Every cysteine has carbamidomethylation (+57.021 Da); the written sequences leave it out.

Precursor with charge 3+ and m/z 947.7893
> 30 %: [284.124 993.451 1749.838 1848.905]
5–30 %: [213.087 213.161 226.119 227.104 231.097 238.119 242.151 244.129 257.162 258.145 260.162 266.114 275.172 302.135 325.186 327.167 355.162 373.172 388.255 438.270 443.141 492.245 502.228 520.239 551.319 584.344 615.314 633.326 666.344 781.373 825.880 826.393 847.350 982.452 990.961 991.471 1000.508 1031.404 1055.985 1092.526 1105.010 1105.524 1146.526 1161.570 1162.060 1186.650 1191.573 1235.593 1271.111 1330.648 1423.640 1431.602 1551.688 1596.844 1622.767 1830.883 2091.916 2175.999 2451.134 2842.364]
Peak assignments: y8 = 993.451 | b18 = 1848.905 | b17 = 1749.838 | b3-H2O = 284.124 | y4 = 551.319 | b4-H2O = 355.162 | b3 = 302.135 | b15 = 1551.688 | y6 = 781.373 | y5 = 666.344 | y2-NH3 = 258.145 | b5-H2O = 502.228 | b4 = 373.172 | y2 = 275.172 | b2-H2O = 213.087 | y9 = 1092.526 | b5 = 520.239 | b21 = 2175.999 | int. PDDD = 443.141 | y2-H2O = 257.162 | b6-H2O = 615.314 | y20^2 = 1105.010 | y3 = 388.255 | b2 = 231.097 | y12-NH3 = 1330.648 | a5 = 492.245 | b13 = 1423.640 | y18-NH3^2 = 982.452 | y18^2 = 990.961 | y21^2 = 1161.570 | b18-H2O = 1830.883 | int. IV = 213.161 | b6 = 633.326 | int. TAA-H2O = 226.119 | int. IQ = 242.151 | int. TAA = 244.129 | int. EP = 227.104
ID: ETAAFIVEPIQGEAGVVVPDDDYLQK with a calcium ion in place of two protons (+37.947 Da) (unlocalised) (prob. 90%)
Taxon: Sordaria macrospora
Observed mass: 2840.346 Da

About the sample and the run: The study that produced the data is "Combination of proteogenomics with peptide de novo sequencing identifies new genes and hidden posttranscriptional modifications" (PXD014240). Species: Sordaria macrospora. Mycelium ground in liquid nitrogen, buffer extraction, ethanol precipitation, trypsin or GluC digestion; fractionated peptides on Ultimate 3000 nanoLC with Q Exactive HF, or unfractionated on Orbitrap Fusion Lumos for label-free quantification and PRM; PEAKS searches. Sample details: strain: R19027 (wild type); genotype: wild type; genome: PRJNA391581; material: mycelium; time: 7 days; medium: BMM liquid medium; method: trypsin digestion, pH 8. The protease here was trypsin.